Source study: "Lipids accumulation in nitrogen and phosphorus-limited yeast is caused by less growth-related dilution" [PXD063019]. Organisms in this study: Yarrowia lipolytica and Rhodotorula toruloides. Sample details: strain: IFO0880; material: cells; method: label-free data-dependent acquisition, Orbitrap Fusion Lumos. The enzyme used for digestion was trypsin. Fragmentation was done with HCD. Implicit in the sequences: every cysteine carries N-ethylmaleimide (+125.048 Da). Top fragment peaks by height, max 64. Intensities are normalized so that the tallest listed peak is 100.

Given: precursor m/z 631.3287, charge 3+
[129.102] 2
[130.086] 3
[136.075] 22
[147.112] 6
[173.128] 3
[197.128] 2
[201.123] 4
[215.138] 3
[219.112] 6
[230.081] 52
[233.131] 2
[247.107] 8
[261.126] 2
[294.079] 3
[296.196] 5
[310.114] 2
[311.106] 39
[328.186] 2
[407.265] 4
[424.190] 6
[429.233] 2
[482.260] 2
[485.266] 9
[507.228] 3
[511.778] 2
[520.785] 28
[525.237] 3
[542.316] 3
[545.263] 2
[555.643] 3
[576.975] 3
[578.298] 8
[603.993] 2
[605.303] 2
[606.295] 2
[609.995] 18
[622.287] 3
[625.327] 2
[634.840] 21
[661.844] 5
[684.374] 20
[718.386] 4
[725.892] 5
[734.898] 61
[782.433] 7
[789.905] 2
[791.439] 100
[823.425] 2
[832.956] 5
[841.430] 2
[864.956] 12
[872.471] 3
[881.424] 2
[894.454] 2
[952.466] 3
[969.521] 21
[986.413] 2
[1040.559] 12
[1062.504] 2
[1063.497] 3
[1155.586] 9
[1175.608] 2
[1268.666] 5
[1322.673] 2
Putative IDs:
1) YM(+15.99)ITVIDAPGHRDFIK (confident, 99%)
Modified residues: oxidation on M2
Chemical formula: C86H134N22O24S
Precursor error: -1.0 ppm
Explained intensity: 80%
Cleavages seen: 11 of 15
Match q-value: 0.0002
Precursor neutral mass: 1890.964 Da
Peak identities: 129.102: y1-H2O, 130.086: y1-NH3, 136.075: imm. Y, 147.112: y1, 173.128: internal TV-CO, 197.128: internal IT-H2O, 201.123: internal TV, 215.138: internal IT, 233.131: internal M(+15.99)I-CO, 247.107: b2-CH4SO, 261.126: internal M(+15.99)I, 311.106: b2, 328.186: internal VID, 407.265: y3, 424.190: b3, 429.233: internal TVID, 485.266: y8++, 507.228: b4-H2O, 511.778: y9-H2O++, 520.785: y9++, 525.237: b4, 576.975: y15+++, 578.298: y10++, 606.295: b5-H2O, 609.995: prec-CH4SO+++, 625.327: prec-H2O+++, 634.840: y11++, 684.374: y12++, 725.892: y13-H2O++, 734.898: y13++, 782.433: y14-H2O++, 791.439: y14++, 832.956: y15-CH4SO++, 864.956: y15++, 872.471: y7, 969.521: y8, 1040.559: y9, 1155.586: y10, 1268.666: y11